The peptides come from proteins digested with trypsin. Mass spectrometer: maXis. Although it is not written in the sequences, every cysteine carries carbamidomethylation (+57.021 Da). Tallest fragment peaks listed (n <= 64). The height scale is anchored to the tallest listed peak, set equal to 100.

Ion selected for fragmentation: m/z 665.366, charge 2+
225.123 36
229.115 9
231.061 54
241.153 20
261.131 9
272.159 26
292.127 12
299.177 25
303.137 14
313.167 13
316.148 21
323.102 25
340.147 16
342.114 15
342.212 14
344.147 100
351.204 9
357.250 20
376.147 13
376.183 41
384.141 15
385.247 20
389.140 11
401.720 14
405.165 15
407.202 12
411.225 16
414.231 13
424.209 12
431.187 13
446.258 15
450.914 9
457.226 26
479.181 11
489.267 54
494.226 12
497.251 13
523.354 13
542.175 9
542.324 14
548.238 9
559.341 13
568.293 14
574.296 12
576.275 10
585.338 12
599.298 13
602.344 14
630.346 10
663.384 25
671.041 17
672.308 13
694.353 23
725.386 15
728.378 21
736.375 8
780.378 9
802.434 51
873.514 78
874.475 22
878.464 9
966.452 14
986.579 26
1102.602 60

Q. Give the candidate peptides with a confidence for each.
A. DDLIASLILNDK
How sure: very strong, 99%

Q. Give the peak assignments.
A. b3+ (344.147), y8+ (873.514), y4+ (489.267), b2+ (231.061), y3+ (376.183), internal-IAS (272.159), b4+ (457.226), y9+ (986.579), b7+ (728.378), a3+ (316.148), internal-LIAS (385.247), y5+ (602.344)

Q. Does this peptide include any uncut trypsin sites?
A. No missed cleavages.

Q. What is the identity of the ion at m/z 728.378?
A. What appears at m/z 728.378 is b7+, namely the first 7 residues (DDLIASL), charge 1+.